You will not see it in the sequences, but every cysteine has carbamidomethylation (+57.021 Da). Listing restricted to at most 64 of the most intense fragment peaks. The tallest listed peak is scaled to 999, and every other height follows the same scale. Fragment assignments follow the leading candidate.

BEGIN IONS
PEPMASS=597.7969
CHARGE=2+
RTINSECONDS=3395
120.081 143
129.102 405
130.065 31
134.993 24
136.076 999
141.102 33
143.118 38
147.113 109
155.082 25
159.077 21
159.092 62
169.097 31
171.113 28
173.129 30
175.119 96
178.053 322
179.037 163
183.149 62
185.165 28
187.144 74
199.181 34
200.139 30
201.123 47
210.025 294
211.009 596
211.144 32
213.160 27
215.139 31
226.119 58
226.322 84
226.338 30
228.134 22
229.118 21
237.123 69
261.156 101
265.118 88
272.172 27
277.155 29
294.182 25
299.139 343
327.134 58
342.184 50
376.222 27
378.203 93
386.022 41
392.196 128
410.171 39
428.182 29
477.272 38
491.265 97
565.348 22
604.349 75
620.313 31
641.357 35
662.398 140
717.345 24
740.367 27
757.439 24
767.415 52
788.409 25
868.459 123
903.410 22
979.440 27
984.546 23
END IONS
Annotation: y1-H2O at 129.102; Y immonium at 136.076; y1 at 147.113; y2 at 261.156; a2 at 299.139; b2 at 327.134; int(YLV) at 376.222; int(TYL) at 378.203; y3 at 392.196; b3-H2O at 410.171; b3 at 428.182; int(TYLV) at 477.272; y4 at 491.265; y5 at 604.349; y6 at 767.415; y7 at 868.459
Call: YYTYLVMNK (0.99)
Formula: C57H83N11O15S
Calculated mass: 1193.5791 Da
Precursor error: +0.1 ppm
Matched intensity: 46%
Bond coverage: 7 of 8
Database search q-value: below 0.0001
Organism: Rattus norvegicus
Order taken from the database: none

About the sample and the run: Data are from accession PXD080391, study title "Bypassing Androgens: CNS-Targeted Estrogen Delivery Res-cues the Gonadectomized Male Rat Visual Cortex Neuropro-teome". The sample material stems from Rattus norvegicus. Recorded for this sample: strain: Brown Norway; material: visual cortex. Digested with trypsin. The mass spectrometer used for acquisition was Orbitrap Exploris 480.